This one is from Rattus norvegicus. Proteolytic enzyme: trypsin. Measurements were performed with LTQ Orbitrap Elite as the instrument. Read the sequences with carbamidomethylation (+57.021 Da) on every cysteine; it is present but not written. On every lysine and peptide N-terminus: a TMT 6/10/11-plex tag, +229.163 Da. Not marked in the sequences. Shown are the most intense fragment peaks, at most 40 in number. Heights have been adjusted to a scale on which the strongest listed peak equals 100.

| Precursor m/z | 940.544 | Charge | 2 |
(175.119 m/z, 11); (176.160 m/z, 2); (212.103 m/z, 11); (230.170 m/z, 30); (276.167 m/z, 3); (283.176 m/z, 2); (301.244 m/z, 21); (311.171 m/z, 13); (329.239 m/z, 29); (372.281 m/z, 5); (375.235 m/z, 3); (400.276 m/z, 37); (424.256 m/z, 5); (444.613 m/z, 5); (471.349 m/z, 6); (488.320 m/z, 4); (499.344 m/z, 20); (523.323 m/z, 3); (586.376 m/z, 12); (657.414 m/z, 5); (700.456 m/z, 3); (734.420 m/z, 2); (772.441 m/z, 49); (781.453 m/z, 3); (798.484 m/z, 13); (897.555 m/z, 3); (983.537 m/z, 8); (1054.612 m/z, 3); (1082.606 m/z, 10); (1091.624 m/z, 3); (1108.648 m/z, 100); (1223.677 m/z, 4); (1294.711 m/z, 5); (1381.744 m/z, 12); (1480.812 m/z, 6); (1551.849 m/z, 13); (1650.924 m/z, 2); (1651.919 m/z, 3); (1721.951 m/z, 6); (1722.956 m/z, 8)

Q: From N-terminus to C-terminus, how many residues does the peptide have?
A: Number of residues: 16.

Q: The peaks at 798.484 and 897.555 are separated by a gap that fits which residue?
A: The distance between the peaks is 99.071, which fits the residue mass of valine (V), 99.068.

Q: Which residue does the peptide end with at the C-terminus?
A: It is arginine (R).

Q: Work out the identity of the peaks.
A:
175.12  y(1) +R
276.17  y(2) +T
375.24  y(3) +V
488.32  y(4) +I
798.48  y(7) +PNV
897.56  y(8) +V
1108.65  y(10) +PN
1223.68  y(11) +D
1294.71  y(12) +A
1381.74  y(13) +S
1480.81  y(14) +V
1551.85  y(15) +A
329.24  b(1) +V
400.28  b(2) +A
499.34  b(3) +V
586.38  b(4) +S
657.41  b(5) +A
772.44  b(6) +D
983.54  b(8) +PN
1082.61  b(9) +V
781.45  y(7)-NH3
1091.62  y(10)-NH3
301.24  a(1)
372.28  a(2)
471.35  a(3)
1054.61  a(9)
212.10  int(PN)
311.17  int(PNV)
424.26  int(PNVI)
523.32  int(PNVIV)
230.17  intact tag

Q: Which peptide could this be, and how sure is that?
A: VAVSADPNVPNVIVTR (0.99)